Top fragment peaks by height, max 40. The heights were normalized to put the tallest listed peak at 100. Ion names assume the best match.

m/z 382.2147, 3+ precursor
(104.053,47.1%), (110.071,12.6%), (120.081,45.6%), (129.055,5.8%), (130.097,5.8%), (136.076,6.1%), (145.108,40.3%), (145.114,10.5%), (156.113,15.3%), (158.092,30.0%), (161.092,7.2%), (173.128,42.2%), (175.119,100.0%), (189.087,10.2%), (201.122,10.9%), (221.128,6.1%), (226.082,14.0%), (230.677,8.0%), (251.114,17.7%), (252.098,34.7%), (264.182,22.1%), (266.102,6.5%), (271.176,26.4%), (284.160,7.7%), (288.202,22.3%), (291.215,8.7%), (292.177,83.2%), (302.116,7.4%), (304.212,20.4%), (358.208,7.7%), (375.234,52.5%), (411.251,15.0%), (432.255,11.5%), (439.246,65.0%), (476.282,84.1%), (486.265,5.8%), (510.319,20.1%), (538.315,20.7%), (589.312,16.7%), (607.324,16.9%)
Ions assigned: 104.053 [immonium M] | 120.081 [immonium F] | 145.108 [cleaved tag] | 158.092 [y1-NH3] | 161.092 [internal TS-CO] | 173.128 [internal SL-CO] | 175.119 [y1] | 189.087 [internal TS] | 201.122 [internal SL] | 264.182 [a1] | 271.176 [y2-NH3] | 288.202 [y2] | 292.177 [b1] | 358.208 [y3-NH3] | 375.234 [y3] | 411.251 [a2] | 439.246 [b2] | 476.282 [y4] | 510.319 [a3] | 538.315 [b3] | 589.312 [y5-H2O] | 607.324 [y5]
Peptide: [iTRAQ4plex]-FFVMTSLR - near certain, 99%
Modified residues: an iTRAQ 4-plex tag on the N-terminus
Elemental formula: C51[13C]3H85N12[15N]O12S
Theoretical neutral mass: 1143.6232 Da
Mass error: -0.8 ppm
Intensity explained: 79%
Cleavages seen: 7 of 7
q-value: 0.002
Protein: Tricarboxylate transport protein, mitochondrial (Slc25a1, Q8JZU2)
Species: Mus musculus

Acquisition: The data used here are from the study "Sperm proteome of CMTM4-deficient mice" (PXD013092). The sample is from Mus musculus. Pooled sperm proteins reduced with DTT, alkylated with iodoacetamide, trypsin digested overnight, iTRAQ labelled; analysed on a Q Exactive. Recorded for this sample: material: sperm; itraq mix: Cmtm4 knockout and wild type. Enzyme used for proteolysis: trypsin. Acquisition was done on Q Exactive.